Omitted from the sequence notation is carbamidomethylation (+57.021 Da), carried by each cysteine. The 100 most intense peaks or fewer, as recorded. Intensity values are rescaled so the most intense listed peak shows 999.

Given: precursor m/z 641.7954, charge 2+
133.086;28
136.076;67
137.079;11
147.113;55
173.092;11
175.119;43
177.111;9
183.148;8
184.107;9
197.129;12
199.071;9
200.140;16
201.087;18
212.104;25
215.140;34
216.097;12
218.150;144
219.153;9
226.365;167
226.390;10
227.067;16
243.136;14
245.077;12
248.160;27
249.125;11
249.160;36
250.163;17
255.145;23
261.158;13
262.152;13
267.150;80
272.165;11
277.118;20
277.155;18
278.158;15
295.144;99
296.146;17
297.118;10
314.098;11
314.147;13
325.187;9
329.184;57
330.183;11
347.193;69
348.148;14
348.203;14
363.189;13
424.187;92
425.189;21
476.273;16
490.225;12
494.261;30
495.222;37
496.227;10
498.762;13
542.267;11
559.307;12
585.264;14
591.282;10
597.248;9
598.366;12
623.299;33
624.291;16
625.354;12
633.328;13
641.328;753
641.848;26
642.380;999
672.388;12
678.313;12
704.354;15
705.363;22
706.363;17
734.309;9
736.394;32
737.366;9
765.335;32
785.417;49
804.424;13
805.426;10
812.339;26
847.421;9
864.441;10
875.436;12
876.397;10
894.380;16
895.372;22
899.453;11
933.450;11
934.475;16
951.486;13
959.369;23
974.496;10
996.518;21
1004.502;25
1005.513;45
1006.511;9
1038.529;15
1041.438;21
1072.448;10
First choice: EDSSQLM(+15.99)LDTK 90%
Modified residues: oxidation on M7
Calculated mass: 1281.5758 Da
Error: +0.3 ppm
Matched intensity: 7%
Bond coverage: 9 of 10
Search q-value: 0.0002
Organism: Homo sapiens
Residues whose order the peaks leave open: E1-D2
Fragment annotation:
147.113,y1 +K
248.160,y2 +T
363.189,y3 +D
476.273,y4 +L
623.299,y5 +M(+15.99)
736.394,y6 +L
864.441,y7 +Q
951.486,y8 +S
1038.529,y9 +S
245.077,b2 +ED
559.307,y5-CH4SO
847.421,y7-NH3
227.067,b2-H2O
314.098,b3-H2O

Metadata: Sample source (organism): Homo sapiens. Sample conditions: strain: MCF7; material: cells; extract: pan-14-3-3 immunoprecipitation. Cleavage enzyme: trypsin. MS2 spectra: HCD, acquired on Orbitrap Exploris 480.